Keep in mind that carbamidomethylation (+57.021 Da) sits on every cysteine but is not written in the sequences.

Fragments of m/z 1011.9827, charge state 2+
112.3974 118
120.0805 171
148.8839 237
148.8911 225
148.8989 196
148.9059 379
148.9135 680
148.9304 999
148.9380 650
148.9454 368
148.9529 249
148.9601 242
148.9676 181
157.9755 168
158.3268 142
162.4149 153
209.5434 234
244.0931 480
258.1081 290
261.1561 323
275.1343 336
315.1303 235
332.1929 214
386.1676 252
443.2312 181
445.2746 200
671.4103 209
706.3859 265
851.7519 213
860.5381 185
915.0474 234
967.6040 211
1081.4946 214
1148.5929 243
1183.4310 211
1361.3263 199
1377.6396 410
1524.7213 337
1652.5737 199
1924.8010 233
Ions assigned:
- imm F, 120.0805
- b3, 258.1081
- y2, 261.1561
- int(ADQ), 315.1303
- y3, 332.1929
- b4, 386.1676
- y4, 445.2746
- y6, 706.3859
- y11, 1377.6396
- y12, 1524.7213
Rank 1: AADQLFDDFFFNFIANK
Match confidence: almost certain
Alternatives: nothing close
Formula: C97H131N21O27
Calculated mass: 2021.9523 Da
Error: -0.7 ppm
Share of listed intensity explained: 24%
Bonds covered: 8 of 16
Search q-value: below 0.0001

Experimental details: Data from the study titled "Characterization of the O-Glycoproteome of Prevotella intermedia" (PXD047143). Species of origin: Prevotella intermedia ATCC 25611 = DSM 20706. Experimental condition: strain: ATCC 25611. The protease here was trypsin. For these measurements the instrument was Orbitrap Fusion Lumos.